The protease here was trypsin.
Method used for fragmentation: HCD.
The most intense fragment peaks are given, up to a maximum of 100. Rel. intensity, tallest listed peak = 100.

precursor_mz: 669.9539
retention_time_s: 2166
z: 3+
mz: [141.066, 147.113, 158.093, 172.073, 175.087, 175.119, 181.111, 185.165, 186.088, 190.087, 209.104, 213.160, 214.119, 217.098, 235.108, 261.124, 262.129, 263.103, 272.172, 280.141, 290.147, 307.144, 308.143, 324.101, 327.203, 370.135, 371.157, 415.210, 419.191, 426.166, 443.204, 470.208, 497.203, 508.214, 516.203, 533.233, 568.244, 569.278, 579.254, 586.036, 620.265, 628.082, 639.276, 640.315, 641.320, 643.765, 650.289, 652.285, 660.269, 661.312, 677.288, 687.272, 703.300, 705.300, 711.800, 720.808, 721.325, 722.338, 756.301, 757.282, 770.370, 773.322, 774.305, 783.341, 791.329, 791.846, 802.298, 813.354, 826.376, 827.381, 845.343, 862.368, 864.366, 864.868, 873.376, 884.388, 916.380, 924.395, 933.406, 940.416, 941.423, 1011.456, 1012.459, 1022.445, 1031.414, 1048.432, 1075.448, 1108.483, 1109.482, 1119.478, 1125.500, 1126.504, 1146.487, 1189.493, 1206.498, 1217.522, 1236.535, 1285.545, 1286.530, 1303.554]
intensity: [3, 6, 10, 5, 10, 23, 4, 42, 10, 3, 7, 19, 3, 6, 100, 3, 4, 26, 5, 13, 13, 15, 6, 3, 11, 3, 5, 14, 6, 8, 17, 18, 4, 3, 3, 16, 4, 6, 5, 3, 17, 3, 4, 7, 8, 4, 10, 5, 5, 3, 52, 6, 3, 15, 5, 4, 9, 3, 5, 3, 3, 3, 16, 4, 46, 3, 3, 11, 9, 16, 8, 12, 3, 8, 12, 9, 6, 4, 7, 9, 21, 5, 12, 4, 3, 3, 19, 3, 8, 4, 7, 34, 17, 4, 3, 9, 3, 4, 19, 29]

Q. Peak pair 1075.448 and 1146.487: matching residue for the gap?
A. A residue mass of 71.037, that of alanine (A), matches the observed gap of 71.039.

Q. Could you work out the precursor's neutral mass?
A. Take the m/z, subtract 1.00728, multiply what remains by 3, and you get 2006.840 Da.

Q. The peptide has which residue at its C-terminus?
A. Arginine (R).

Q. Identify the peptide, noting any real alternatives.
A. DFYAAHPSADAANGSNEDR
Confidence: near certain

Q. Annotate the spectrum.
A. 175.119 y1, 290.147 y2, 419.191 y3, 533.233 y4, 620.265 y5, 677.288 y6, 791.329 y7, 862.368 y8, 933.406 y9, 1048.432 y10, 1119.478 y11, 1206.498 y12, 1303.554 y13, 652.285 y13 2+, 720.808 y14 2+, 791.846 y16 2+, 873.376 y17 2+, 263.103 b2, 426.166 b3, 497.203 b4, 568.244 b5, 705.300 b6, 1075.448 b10, 1146.487 b11, 1217.522 b12, 158.093 y1-NH3, 516.203 y4-NH3, 773.322 y7-H2O, 774.305 y7-NH3, 845.343 y8-NH3, 916.380 y9-NH3, 1031.414 y10-NH3, 1285.545 y13-H2O, 1286.530 y13-NH3, 643.765 y13-NH3 2+, 711.800 y14-H2O 2+, 783.341 y16-NH3 2+, 864.366 y17-H2O 2+, 864.868 y17-NH3 2+, 235.108 a2, 172.073 int(NG), 181.111 int(AH-CO), 186.088 int(AN), 209.104 int(AH), 280.141 int(AAH), 371.157 int(PSAD), 443.204 int(YAAH)
Another precursor seems to contribute: LVNANGEAVYC(+57.02)K [z=2] - 147.113 y1, 213.160 b2, 307.144 y2, 327.203 b3, 470.208 y3, 569.278 y4, 640.315 y5, 826.376 y7, 940.416 y8, 1011.456 y9, 1125.500 y10